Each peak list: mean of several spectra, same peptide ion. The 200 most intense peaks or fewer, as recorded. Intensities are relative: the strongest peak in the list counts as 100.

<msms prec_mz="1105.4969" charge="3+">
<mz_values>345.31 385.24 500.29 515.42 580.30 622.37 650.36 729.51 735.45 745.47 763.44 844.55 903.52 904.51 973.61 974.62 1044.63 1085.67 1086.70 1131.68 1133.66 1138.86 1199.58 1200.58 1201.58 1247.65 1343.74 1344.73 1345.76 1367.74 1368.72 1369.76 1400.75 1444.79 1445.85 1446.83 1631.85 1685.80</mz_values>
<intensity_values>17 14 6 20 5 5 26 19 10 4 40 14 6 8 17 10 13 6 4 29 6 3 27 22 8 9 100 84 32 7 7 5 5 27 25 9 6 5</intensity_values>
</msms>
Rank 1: HDYYAIGTYDPATDTWTPDSAEDDVGIGLR - very strong
Modified residues: none
Molecular formula: C146H208N36O53
Bonds covered: 14 of 29
Taxon: Zea mays
Residues the ladder does not order: H1-Y4, G7-D10, P11-A12, T13-W16, P18-D19, D24-V25, G26-I27, G28-R30
Peaks accounted for:
y3	345.31
y5	515.42
y7	729.51
y8	844.55
y9	973.61
y10	1044.63
y11	1131.68
y13	1343.74
y14	1444.79
y26^2+	1368.72
b5	650.36
b6	763.44
b10	1199.58
b12	1367.74
b25^2+	1400.75
b6-H2O	745.47
b8-H2O	903.52
b8-NH3	904.51
a5	622.37
b10 isotope	1200.58
y13 isotope	1344.73
y14 isotope	1445.85

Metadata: Organism(s): Zea mays. The fragments were produced by HCD. Expect fragment mass errors of up to 0.5 m/z.